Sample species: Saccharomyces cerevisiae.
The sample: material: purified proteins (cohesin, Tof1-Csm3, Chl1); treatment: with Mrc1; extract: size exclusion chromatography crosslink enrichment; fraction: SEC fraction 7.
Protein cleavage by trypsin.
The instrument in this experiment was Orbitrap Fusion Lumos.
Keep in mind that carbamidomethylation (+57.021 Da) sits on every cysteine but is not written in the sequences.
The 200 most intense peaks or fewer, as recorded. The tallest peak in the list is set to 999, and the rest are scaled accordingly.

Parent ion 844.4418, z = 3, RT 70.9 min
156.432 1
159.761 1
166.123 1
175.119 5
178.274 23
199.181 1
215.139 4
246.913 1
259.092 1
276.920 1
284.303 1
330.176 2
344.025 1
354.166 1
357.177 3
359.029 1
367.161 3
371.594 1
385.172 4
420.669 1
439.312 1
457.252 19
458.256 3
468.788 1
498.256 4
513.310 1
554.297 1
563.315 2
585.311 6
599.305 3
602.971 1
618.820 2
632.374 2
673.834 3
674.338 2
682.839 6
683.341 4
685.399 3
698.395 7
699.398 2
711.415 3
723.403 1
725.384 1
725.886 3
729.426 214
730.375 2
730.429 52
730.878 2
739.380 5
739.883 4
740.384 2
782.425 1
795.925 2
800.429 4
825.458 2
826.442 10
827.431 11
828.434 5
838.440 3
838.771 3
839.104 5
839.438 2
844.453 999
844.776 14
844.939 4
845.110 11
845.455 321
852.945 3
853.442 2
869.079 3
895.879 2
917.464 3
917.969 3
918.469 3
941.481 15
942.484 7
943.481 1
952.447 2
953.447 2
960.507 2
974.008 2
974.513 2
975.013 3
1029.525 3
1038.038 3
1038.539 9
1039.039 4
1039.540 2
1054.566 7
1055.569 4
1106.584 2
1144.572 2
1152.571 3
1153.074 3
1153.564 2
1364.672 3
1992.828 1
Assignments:
175.12  y1
457.25  y4
585.31  y5
698.40  y6
827.43  y7
941.48  y8
1054.57  y9
1106.58  b9
1364.67  b11
682.84  b11^2
739.38  b12^2
795.93  b13^2
852.95  b14^2
917.46  b15^2
974.01  b16^2
1038.04  b17^2
354.17  b3-H2O
723.40  b6-H2O
673.83  b11-H2O^2
730.38  b12-H2O^2
1029.53  b17-NH3^2
215.14  a2
838.44  precursor-H2O^3
357.18  internal-LNE
458.26  y4 iso1
674.34  b11-H2O^2 iso1
683.34  b11^2 iso1
699.40  y6 iso1
730.88  b12-H2O^2 iso1
739.88  b12^2 iso1
740.38  b12^2 iso2
828.43  y7 iso1
838.77  precursor-H2O^3 iso1
839.10  precursor-H2O^3 iso2
839.44  precursor-H2O^3 iso3
853.44  b14^2 iso1
917.97  b15^2 iso1
918.47  b15^2 iso2
942.48  y8 iso1
943.48  y8 iso2
974.51  b16^2 iso1
975.01  b16^2 iso2
1055.57  y9 iso1
Sequences that fit:
1. ELEQKIHEVEEILNELQPNAR (90%)
Molecular formula: C109H179N31O38; Error: +0.3 ppm; Share of listed intensity explained: 9%; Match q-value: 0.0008; Precursor neutral mass: 2530.304 Da; Residues whose order the peaks leave open: E1-V9, P18-A20